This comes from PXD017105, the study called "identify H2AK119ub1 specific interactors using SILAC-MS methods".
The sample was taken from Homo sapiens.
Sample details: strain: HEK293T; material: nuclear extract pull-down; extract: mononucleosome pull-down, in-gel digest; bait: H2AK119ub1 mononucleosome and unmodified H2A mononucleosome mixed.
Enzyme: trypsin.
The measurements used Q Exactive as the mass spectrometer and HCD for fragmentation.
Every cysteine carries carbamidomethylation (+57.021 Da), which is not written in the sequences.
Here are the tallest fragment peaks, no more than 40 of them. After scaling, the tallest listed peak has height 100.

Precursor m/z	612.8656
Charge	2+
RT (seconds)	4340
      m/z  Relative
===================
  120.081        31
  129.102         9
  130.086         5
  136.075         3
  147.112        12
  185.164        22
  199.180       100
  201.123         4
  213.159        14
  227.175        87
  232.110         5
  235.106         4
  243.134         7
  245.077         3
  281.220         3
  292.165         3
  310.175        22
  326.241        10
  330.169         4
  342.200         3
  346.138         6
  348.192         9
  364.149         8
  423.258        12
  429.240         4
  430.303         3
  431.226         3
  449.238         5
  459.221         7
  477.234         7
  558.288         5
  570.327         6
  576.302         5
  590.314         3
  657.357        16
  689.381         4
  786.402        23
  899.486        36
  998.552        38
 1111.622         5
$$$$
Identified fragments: 147.112 -> y1 +K, 310.175 -> y2 +Y, 423.258 -> y3 +L, 570.327 -> y4 +F, 657.357 -> y5 +S, 786.402 -> y6 +E, 899.486 -> y7 +L, 998.552 -> y8 +V, 227.175 -> b2 +LL, 326.241 -> b3 +V, 129.102 -> y1-H2O, 130.086 -> y1-NH3, 292.165 -> y2-H2O, 199.180 -> a2, 185.164 -> int(LV-CO), 213.159 -> int(LV), 235.106 -> int(SF), 243.134 -> int(LE), 342.200 -> int(VLE), 346.138 -> int(ESF-H2O), 348.192 -> int(SFL), 364.149 -> int(ESF), 477.234 -> int(LESF), 120.081 -> Imm-F, 136.075 -> Imm-Y
Peptide call: LLVLESFLYK, 0.99
Modifications: none
Monoisotopic mass: 1223.7166 Da
Mass error: +0.1 ppm
Bonds covered: 8 of 9
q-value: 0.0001
Protein: FLYWCH-type zinc finger-containing protein 1 (FLYWCH1, Q4VC44)
Species: Homo sapiens
Observed mass: 1223.717 Da
Stretches of unproven order: none